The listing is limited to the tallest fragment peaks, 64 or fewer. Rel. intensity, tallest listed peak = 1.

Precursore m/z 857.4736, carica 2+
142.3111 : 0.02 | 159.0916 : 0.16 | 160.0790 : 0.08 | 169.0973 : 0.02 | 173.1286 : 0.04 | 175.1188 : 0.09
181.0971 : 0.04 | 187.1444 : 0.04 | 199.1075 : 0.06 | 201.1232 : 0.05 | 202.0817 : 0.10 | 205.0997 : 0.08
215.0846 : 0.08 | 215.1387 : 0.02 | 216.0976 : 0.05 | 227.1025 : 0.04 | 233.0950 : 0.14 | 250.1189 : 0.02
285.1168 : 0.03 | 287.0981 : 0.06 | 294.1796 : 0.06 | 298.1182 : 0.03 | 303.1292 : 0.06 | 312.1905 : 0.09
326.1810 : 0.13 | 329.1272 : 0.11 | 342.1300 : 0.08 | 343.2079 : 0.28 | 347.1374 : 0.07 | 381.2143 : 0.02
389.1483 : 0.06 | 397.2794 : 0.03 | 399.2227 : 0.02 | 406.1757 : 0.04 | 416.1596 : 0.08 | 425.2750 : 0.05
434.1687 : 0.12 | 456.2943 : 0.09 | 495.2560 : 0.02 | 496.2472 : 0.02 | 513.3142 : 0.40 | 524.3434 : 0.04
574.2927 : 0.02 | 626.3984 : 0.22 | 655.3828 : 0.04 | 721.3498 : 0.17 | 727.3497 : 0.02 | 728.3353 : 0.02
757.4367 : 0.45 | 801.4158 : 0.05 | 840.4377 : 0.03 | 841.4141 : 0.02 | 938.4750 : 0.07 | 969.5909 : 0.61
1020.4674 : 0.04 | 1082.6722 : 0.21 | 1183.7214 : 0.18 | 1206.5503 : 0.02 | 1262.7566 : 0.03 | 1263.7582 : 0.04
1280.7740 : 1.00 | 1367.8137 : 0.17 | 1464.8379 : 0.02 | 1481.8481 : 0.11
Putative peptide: MTNSPTLIVMIGLPAR
Est. probability: 99%
Mods: none | Chemical formula: C75H132N20O21S2 | Monoisotopic mass: 1712.9317 Da | Precursor error: +0.5 ppm | Matched intensity: 83% | Bond coverage: 12 of 15 | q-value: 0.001 | From protein: 6-phosphofructo-2-kinase/fructose-2,6-bisphosphatase 2 (Pfkfb2, Q9JJH5) | Position in protein: 37-52
Interpreted peaks: 1280.7740 = y12+; 969.5909 = y9+; 757.4367 = y7+; 513.3142 = y5+; 343.2079 = y3+; 626.3984 = y6+; 1082.6722 = y10+; 1183.7214 = y11+; 1367.8137 = y13+; 233.0950 = b2+; 326.1810 = y3-NH3+; 434.1687 = b4+; 329.1272 = b3-H2O+; 1481.8481 = y14+; 202.0817 = int(NS); 312.1905 = int(PTL); 175.1188 = y1+; 456.2943 = y4+; 205.0997 = a2+; 215.0846 = b2-H2O+; 416.1596 = b4-H2O+; 347.1374 = b3+; 294.1796 = int(PTL-H2O); 303.1292 = int(TNS); 199.1075 = int(PT); 425.2750 = int(PTLI); 216.0976 = int(TN); 181.0971 = int(PT-H2O); 406.1757 = a4+; 187.1444 = int(TL-CO); 524.3434 = int(PTLIV); 1263.7582 = y12-NH3+; 655.3828 = int(PTLIVM); 1262.7566 = y12-H2O+; 285.1168 = int(TNS-H2O); 215.1387 = int(TL); 169.0973 = int(PA); 399.2227 = int(SPTL); 841.4141 = b8-NH3+; 727.3497 = b7-H2O+

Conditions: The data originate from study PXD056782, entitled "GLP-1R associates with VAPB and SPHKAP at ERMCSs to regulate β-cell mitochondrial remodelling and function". The origin of the sample is Rattus norvegicus. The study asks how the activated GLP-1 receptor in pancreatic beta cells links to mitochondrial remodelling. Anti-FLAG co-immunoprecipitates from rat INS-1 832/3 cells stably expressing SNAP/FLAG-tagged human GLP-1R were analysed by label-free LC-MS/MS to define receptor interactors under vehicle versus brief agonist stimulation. The sample: material: beta cell line (insulinoma cells); extract: anti-FLAG co-immunoprecipitate, on-bead tryptic digest. Proteolysis was carried out with trypsin. For these measurements the instrument was Q Exactive and fragmentation was done by HCD.